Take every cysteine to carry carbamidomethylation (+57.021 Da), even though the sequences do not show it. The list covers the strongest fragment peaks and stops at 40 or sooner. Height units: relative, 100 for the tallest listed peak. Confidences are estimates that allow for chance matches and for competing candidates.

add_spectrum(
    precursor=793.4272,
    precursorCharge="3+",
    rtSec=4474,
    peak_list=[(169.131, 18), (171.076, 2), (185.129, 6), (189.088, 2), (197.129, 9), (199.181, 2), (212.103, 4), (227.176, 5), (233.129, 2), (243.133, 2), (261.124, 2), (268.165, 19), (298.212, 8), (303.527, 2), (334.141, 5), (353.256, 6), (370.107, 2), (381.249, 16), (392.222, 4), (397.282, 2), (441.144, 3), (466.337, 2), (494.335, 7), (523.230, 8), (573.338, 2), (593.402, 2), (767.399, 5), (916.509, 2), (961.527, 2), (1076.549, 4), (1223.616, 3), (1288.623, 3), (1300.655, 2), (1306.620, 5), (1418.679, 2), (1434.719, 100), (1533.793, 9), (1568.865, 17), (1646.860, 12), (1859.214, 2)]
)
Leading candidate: STYPVAIIVPNFDELRESLSK
Conf.: 90%
Modifications: none
Explained intensity: 80%
Bond coverage: 7 of 20
From protein: long-chain-fatty-acid--CoA ligase (A0A3Q0KV18)
Residues: 566-586
Organism: Schistosoma mansoni
Precursor neutral mass: 2377.260 Da
Fragment matches: 961.53 = y8, 1076.55 = y9 +D, 1223.62 = y10 +F, 1434.72 = y12 +PN, 1533.79 = y13 +V, 767.40 = y13²⁺, 1646.86 = y14 +I, 189.09 = b2 +ST, 171.08 = b2-H2O, 334.14 = b3-H2O, 169.13 = internal PV-CO, 185.13 = internal AI, 197.13 = internal PV, 199.18 = internal II-CO, 212.10 = internal PN, 227.18 = internal II, 233.13 = internal YP-CO, 243.13 = internal EL, 261.12 = internal YP, 268.17 = internal PVA, 298.21 = internal AII, 381.25 = internal PVAI, 397.28 = internal VAII, 494.34 = internal PVAII, 593.40 = internal PVAIIV

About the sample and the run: The biological material was derived from Schistosoma mansoni. Experimental condition: material: esophageal fragment; time: adult, 45 days after mouse infection. Enzyme: trypsin.